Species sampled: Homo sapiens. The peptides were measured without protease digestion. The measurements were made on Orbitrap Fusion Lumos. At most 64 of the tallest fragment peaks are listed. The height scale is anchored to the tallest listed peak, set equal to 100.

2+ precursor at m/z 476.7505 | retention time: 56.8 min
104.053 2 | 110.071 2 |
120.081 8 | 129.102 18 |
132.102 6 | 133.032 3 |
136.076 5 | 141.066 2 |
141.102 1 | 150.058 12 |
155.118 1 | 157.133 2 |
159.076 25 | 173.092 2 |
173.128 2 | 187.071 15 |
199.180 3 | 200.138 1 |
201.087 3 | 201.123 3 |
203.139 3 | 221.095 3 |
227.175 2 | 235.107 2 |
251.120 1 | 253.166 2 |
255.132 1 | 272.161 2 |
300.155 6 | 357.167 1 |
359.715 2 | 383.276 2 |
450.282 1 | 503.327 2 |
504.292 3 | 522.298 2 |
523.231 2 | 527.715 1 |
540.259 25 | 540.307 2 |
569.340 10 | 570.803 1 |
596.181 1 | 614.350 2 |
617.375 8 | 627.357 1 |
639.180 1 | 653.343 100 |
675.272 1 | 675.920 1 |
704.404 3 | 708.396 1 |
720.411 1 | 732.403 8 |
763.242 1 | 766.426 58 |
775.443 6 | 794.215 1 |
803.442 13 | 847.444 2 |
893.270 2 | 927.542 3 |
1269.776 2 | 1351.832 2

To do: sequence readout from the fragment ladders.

Precursor at m/z 476.7505 and 2+, hence neutral mass 951.486 Da.

We read the y series from the C-terminus, starting from water plus a proton (19.018):
y1 150.058: +131.040 = M
y2 221.095: +71.037 = A
y4 540.259: +319.164 = a gap consistent with R + Y
y5 653.343: +113.084 = L/I
y6 766.426: +113.083 = L/I
Difference between MH+ and the last y ion: 186.07 = a gap consistent with W, or A + D, or E + G

Here is the b series, read from the N-terminus and starting from a proton (1.007):
b ion 187.071: +186.064 = a gap consistent with W, or A + D, or E + G
b ion 300.155: +113.084 = L/I
b ion 569.340: +269.185 = a gap consistent with L/I + R
b ion 732.403: +163.063 = Y
b ion 803.442: +71.039 = A
What is left from the last b ion to MH+ less water: 131.04 = M

From b 569.340, y 540.259 and the neutral mass: 156.10 = R

So far the sequence reads (186.064 Da)LLRYAM, with masses in place of the unread parts. L = Leu or Ile.

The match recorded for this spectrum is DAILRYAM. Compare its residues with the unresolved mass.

186.064 Da is DA, whose residues add up to 186.064.
Its calculated mass is 951.485 Da, and the precursor gives 951.486.

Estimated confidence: very high, 99%
Annotated peaks: {"y1": 150.058, "y2": 221.095, "y4": 540.259, "y5": 653.343, "y6": 766.426, "b2": 187.071, "b3": 300.155, "b5": 569.340, "b6": 732.403, "b7": 803.442, "y4-17": 523.231, "a2": 159.076, "a3": 272.161, "a6": 704.404, "a7": 775.443, "IL-28 internal": 199.180, "IL internal": 227.175, "YA internal": 235.107, "ILR internal": 383.276, "LRYA internal": 504.292, "imm(M)": 104.053, "imm(Y)": 136.076}